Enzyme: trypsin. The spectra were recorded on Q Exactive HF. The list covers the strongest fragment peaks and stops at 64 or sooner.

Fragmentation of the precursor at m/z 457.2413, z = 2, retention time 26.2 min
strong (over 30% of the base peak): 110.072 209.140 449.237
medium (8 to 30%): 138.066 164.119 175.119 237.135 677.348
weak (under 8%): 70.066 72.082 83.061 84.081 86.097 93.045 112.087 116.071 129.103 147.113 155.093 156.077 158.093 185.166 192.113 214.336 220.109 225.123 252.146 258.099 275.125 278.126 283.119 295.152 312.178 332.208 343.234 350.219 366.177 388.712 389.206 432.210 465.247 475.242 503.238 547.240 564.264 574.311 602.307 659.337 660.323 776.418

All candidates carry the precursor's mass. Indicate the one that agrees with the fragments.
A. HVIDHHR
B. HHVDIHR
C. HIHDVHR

HVIDHHR (A). b and y ions with a match: 11 for A, 6 for B and 6 for C.

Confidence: very strong, 99%
Peak identities: imm. H = 110.072, a2+ = 209.140, y3+ = 449.237, b2+ = 237.135, y1+ = 175.119, y5+ = 677.348, y6+ = 776.418, b3-H2O+ = 332.208, y4+ = 564.264, y2+ = 312.178, y2-NH3+ = 295.152, int. HH = 275.125, y3-NH3+ = 432.210, imm. V = 72.082, b4+ = 465.247, int. IDH = 366.177, y5-H2O+ = 659.337, y5-NH3+ = 660.323, imm. L/I = 86.097, b5+ = 602.307, y1-NH3+ = 158.093, int. IDHH = 503.238, y4-NH3+ = 547.240, y6++ = 388.712, a5+ = 574.311, b3+ = 350.219, imm. R-NH3 = 112.087